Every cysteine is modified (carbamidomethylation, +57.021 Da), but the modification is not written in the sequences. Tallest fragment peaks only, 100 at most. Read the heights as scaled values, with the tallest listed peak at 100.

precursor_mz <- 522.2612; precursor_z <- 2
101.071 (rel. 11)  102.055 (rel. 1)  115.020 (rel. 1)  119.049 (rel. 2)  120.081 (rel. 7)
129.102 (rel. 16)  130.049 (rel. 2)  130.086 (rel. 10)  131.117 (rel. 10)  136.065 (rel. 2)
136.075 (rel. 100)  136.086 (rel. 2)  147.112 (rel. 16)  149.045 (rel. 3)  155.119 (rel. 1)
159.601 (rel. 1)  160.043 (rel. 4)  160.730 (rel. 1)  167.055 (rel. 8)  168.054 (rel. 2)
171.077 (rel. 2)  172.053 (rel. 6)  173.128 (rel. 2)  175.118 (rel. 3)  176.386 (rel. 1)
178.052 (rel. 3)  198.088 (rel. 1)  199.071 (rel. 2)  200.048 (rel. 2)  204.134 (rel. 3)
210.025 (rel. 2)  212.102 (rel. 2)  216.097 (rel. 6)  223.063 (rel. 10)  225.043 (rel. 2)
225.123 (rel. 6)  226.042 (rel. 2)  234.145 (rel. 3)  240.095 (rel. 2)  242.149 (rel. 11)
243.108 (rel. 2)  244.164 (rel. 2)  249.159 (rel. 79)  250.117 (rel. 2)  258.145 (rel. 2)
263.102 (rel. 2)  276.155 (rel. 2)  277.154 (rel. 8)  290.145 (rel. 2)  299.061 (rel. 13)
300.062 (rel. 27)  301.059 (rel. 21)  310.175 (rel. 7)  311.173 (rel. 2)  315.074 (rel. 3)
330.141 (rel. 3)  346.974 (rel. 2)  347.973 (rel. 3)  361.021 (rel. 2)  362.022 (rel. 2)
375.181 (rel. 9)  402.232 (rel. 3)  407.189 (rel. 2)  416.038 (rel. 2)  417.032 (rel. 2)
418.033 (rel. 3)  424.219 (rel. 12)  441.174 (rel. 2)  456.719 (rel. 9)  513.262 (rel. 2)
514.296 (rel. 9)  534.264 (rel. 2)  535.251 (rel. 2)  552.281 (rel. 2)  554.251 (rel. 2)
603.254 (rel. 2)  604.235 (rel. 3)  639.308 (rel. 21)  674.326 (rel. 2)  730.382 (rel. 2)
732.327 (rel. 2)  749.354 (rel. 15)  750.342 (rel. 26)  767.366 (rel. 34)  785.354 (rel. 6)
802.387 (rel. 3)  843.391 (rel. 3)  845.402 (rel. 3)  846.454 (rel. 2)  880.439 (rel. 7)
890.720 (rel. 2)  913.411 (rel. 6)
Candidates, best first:
  YIQSQNYK: very strong
Calculated mass: 1042.5084 Da | Error: -0.5 ppm | Explained intensity: 60% | Bond coverage: 6 of 7 | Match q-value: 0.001 | Protein's organism: Dictyostelium discoideum | Stretches of unproven order: Y1-I2
Annotated peaks:
147.112 y1
310.175 y2
424.219 y3
552.281 y4
639.308 y5
767.366 y6
277.154 b2
129.102 y1-18
130.086 y1-17
407.189 y3-17
534.264 y4-18
535.251 y4-17
749.354 y6-18
750.342 y6-17
375.181 y6-18^2
249.159 a2
198.088 int QS-18
216.097 int QS
242.149 int IQ
243.108 int QN
330.141 int SQN
101.071 immonium Q
136.075 immonium Y

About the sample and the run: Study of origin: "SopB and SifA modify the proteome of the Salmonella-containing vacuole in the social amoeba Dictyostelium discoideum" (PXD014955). Organisms in this study: Dictyostelium discoideum and Salmonella enterica subsp. enterica serovar Typhimurium str. 14028S. Recorded for this sample: fraction: gel slice 4. Digestion: trypsin. Data were collected with HCD fragmentation on Q Exactive.